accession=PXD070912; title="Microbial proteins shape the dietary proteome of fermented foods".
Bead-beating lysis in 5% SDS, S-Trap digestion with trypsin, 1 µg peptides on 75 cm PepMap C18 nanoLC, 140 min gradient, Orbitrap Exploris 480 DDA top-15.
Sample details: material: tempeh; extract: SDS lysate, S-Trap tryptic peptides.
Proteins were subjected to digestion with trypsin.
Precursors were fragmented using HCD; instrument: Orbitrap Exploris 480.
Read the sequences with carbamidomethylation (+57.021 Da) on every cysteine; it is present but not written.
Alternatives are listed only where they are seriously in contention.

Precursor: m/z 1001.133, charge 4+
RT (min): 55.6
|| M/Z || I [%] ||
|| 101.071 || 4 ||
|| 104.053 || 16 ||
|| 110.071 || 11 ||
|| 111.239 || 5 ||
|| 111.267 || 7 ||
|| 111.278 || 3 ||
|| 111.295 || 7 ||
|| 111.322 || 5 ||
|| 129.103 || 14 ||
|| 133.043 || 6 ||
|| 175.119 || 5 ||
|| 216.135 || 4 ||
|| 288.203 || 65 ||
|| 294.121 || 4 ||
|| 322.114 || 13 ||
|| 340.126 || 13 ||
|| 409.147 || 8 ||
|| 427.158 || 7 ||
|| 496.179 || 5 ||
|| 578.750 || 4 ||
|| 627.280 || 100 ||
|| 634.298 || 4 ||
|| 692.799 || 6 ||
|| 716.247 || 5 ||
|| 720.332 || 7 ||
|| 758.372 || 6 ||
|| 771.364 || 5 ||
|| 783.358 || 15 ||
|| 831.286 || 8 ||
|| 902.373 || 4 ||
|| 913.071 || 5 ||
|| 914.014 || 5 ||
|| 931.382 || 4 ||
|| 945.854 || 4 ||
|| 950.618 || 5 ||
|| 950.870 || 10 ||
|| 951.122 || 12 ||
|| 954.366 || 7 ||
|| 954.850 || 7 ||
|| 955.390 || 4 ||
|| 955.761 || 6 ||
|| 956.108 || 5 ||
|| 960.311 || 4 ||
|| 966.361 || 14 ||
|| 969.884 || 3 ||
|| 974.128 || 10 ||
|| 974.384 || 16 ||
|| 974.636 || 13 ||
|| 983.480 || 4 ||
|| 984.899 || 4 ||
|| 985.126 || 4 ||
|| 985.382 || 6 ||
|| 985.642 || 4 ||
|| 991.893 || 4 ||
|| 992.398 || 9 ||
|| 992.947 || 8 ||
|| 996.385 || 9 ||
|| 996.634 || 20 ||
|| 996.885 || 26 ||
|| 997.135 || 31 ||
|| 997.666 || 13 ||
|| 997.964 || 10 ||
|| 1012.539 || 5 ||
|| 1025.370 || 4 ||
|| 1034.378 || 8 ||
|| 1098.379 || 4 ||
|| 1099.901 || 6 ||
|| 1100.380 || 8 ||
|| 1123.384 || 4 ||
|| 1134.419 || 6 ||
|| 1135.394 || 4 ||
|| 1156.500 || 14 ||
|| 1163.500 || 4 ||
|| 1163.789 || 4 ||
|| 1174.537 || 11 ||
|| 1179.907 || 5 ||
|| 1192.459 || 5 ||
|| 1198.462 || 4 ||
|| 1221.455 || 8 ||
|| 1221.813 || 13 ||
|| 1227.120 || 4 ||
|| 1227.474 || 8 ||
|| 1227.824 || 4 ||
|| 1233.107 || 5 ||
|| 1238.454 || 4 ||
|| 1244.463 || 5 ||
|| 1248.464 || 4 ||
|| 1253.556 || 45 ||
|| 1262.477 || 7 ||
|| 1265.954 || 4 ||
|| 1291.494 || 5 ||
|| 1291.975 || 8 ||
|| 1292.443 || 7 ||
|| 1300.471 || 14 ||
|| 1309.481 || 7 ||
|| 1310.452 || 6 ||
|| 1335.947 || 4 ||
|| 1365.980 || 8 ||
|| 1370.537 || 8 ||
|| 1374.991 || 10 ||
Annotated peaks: y1+ 175.119 | y2+ 288.203 | y5+ 634.298 | y6+ 771.364 | y7+ 931.382 | y9+ 1156.500 | y9++ 578.750 | y10+ 1253.556 | y10++ 627.280 | y11++ 692.799 | y15++ 902.373 | y22++ 1370.537 | y22+++ 914.014 | y28+++ 1134.419 | y30+++ 1192.459 | y31+++ 1221.455 | y32++++ 950.618 | b3+ 340.126 | b4+ 427.158 | b7+ 716.247 | b8+ 831.286 | b9+ 960.311 | b12+ 1262.477 | b17++ 954.366 | b18++ 1034.378 | b19++ 1099.901 | b20++ 1179.907 | b22++ 1265.954 | b23++ 1309.481 | b24++ 1374.991 | b3-H2O+ 322.114 | b4-H2O+ 409.147 | b5-H2O+ 496.179 | b12-H2O+ 1244.463 | b17-NH3++ 945.854 | b18-H2O++ 1025.370 | b23-H2O++ 1300.471 | b24-H2O++ 1365.980 | parent-H2O++++ 996.634 | parent-NH3++++ 996.885 | internal SK 216.135 | immonium Q 101.071 | immonium M 104.053 | immonium H 110.071 | immonium C(cam) 133.043 | y32++++ isotope 950.870 | y32++++ 2nd isotope 951.122 | parent-NH3++++ isotope 997.135
Potential peptides:
* SDHSSSDDESSKPCCDLCMCTASMPPQCHCADIR (high)
PTMs: only the fixed ones
Chemical formula: C152H241N49O62S8
Explained intensity: 62%
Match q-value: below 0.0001
Precursor neutral mass: 4000.503 Da
Residues whose order the peaks leave open: S1-D2, S10-K12, P13-L17, T21-A22, P26-Q27, C30-D32